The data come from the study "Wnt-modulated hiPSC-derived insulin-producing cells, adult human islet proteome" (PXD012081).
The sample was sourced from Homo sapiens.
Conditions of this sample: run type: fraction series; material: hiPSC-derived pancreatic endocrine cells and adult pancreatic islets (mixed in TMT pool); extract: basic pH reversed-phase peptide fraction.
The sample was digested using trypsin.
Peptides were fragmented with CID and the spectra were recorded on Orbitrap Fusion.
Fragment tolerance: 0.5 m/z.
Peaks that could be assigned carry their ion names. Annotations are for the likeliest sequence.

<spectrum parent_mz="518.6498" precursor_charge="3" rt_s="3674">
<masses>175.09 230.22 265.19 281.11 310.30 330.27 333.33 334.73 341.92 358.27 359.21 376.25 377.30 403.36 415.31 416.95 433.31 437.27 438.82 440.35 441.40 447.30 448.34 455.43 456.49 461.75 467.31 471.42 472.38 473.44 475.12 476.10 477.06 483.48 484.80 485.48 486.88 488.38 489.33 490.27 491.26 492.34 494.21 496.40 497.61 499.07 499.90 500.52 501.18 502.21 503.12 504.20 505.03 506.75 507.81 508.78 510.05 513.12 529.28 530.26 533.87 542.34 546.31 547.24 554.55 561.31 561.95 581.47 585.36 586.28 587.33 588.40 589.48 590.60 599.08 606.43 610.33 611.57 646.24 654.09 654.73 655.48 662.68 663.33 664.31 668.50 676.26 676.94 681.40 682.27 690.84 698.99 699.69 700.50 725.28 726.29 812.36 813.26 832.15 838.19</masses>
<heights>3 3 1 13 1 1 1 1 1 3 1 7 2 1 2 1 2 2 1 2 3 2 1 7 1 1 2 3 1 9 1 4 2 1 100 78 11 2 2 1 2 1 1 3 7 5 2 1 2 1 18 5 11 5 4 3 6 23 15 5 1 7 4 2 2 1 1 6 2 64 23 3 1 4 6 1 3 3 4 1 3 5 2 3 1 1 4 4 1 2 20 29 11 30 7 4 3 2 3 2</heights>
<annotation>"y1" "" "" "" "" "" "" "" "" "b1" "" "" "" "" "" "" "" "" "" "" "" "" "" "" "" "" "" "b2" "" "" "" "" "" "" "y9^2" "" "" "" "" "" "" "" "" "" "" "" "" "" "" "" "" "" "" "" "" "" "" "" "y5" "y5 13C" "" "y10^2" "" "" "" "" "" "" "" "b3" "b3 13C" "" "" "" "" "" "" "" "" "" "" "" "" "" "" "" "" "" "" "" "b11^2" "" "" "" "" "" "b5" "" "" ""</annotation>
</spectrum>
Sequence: (+229.16)-QIDILGRPVSAR (99%)
Molecular formula: C65[13C]4H121N20[15N]O19 | Calculated mass: 1552.9252 Da | Mass error: +1.5 ppm | Matched intensity: 36% | From protein: Zinc finger protein with KRAB and SCAN domains 8 (ZKSCAN8, Q15776) | Location: 132-143 | Protein's organism: Homo sapiens | Stretches of unproven order: G6-R7, P8-A11